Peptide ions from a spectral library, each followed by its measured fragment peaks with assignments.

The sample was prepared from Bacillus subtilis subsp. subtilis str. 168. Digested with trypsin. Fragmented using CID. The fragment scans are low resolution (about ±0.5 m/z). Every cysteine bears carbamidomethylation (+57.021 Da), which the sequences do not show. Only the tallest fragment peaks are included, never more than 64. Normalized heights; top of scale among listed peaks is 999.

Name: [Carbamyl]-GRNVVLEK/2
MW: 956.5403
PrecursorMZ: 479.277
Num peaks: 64
147.1 28 y1
222.1 16
240.2 27 b2-NH3
243.1 13
258.1 79 y2-H2O
260.2 32
276.1 62 y2
285.3 14
342.0 15
348.2 22
366.4 72
371.3 28
389.3 99 y3
400.0 22
404.9 20
406.2 21
413.5 17
421.4 14
422.3 71
423.3 23
429.0 17
435.4 14
436.3 20
439.6 14
440.4 17
441.6 17
443.9 24
448.0 27
449.1 47
450.1 28
452.5 16
453.3 20
456.5 14
457.8 999
458.8 31
461.3 100
462.3 54
464.2 29
467.4 25
470.1 419 precursor-H2O^2+
470.9 654
488.3 18
504.3 17
541.4 19
551.5 19
552.4 22 b5-NH3
569.3 221 b5
570.4 41
623.3 36
632.3 18
654.6 23
682.4 301 b6
683.4 84
698.3 42
701.6 14
742.3 19
751.4 22
768.4 28
794.6 28 b7-NH3
795.4 13 b7-NH3 isotope
811.5 275 b7
812.5 105 b7 isotope
829.6 34
897.4 17
How sure: 85%